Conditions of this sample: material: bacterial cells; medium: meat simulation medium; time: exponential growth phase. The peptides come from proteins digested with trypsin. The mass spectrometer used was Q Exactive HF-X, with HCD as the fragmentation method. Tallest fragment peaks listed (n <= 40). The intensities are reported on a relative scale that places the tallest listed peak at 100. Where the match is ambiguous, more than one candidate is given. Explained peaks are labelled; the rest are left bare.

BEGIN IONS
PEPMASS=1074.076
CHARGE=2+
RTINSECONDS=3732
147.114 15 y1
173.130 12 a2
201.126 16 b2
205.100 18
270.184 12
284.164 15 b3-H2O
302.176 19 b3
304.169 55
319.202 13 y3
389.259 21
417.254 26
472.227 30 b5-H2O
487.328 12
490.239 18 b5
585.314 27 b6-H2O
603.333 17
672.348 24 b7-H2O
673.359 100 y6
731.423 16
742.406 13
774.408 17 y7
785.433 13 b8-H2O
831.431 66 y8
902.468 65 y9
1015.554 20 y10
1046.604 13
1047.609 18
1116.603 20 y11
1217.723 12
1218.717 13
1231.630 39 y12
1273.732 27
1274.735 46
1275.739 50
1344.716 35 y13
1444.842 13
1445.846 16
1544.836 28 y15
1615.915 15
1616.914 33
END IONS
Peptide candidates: {"TVTMGISLLDTIAGTPQETAK": "99%"}
Mods: none
Theoretical neutral mass: 2146.1191 Da
Matched intensity: 57%
Cleavages seen: 14 of 20